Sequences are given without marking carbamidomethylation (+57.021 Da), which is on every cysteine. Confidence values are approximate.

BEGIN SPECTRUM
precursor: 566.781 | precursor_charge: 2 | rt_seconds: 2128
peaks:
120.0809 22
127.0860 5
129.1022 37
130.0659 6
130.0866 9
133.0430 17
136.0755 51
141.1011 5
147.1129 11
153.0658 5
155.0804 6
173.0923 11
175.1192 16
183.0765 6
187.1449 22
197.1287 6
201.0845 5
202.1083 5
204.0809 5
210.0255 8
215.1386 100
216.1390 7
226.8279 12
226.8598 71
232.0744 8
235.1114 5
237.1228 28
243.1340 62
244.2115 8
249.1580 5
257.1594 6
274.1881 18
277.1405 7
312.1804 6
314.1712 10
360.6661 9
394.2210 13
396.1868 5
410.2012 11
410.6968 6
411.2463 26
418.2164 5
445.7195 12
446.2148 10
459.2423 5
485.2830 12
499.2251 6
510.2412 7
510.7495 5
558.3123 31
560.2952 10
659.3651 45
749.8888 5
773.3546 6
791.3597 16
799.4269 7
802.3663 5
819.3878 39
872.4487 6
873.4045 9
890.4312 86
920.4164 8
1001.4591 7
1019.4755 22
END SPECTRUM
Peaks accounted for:
y2+: 274.19
y3+: 411.25
y4+: 558.31
y5+: 659.37
y6+: 819.39
y6++: 410.20
y7+: 890.43
y7++: 445.72
y8+: 1019.48
y8++: 510.24
b2+: 243.13
b3+: 314.17
y2-NH3+: 257.16
y3-NH3+: 394.22
y6-NH3+: 802.37
y7-NH3+: 873.40
y8-H2O+: 1001.46
a2+: 215.14
internal-AC-CO: 204.08
internal-AC: 232.07
immonium F: 120.08
immonium C(cam): 133.04
Leading candidate: LEACTFHRV
P(correct): 0.99
Modifications: only the fixed ones
Theoretical neutral mass: 1131.5495 Da
Intensity explained: 54%
Backbone bonds with an ion: 7 of 8
Termini: one end was not made by the enzyme

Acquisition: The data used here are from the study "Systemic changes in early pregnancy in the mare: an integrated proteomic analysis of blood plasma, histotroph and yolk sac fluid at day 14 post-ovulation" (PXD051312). The sample originates from Equus caballus. Recorded for this sample: health: non-pregnant; time: day 14 post-ovulation. Digested with trypsin. Precursors were fragmented using HCD.